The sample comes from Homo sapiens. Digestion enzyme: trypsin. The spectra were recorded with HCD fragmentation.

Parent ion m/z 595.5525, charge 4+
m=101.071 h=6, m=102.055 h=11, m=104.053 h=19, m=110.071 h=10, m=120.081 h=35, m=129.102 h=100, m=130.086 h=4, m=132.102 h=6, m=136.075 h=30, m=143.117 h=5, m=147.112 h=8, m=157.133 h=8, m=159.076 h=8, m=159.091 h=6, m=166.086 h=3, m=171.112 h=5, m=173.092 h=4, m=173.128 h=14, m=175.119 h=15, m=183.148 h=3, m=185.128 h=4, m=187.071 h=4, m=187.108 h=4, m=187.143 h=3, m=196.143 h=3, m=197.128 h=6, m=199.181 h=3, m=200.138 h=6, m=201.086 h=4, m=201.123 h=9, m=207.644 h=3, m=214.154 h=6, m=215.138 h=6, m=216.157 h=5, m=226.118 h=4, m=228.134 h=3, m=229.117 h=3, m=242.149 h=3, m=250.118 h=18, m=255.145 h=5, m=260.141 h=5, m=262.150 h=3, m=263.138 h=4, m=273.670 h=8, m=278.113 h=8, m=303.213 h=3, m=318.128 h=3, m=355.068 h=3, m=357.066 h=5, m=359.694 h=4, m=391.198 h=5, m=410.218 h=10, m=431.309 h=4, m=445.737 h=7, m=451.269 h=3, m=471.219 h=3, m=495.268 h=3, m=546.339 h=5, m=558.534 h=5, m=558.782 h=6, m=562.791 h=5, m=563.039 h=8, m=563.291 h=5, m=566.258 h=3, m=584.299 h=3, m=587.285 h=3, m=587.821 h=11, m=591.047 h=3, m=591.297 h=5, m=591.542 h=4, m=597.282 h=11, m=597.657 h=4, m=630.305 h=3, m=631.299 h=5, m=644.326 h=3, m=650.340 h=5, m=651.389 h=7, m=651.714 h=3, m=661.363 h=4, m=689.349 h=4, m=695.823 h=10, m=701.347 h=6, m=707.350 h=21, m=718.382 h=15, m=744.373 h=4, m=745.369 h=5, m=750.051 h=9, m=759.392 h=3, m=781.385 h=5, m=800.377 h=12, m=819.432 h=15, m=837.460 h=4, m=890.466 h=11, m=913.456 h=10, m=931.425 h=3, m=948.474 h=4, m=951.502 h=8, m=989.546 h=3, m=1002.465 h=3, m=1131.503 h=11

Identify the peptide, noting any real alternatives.
MKGDYYRYLAEVATGDDKKR - 99%

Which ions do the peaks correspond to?
102.06 imm(E), 104.05 imm(M), 136.08 imm(Y), 175.12 y1+, 207.64 y3-NH3++, 216.16 y3++, 260.14 b2+, 273.67 y4++, 303.21 y2+, 359.69 y6++, 410.22 y7++, 431.31 y3+, 445.74 y8++, 495.27 y9++, 546.34 y4+, 562.79 y19++++, 563.04 y19++++ M+1, 563.29 y19++++ M+2, 591.05 parent-H2O++++, 591.30 parent-NH3++++, 631.30 b10++, 644.33 y5-NH3+, 661.36 y5+, 695.82 b11++, 701.35 y6-NH3+, 707.35 y18+++, 718.38 y6+, 745.37 b12++, 750.05 y19+++, 819.43 y7+, 890.47 y8+, 989.55 y9+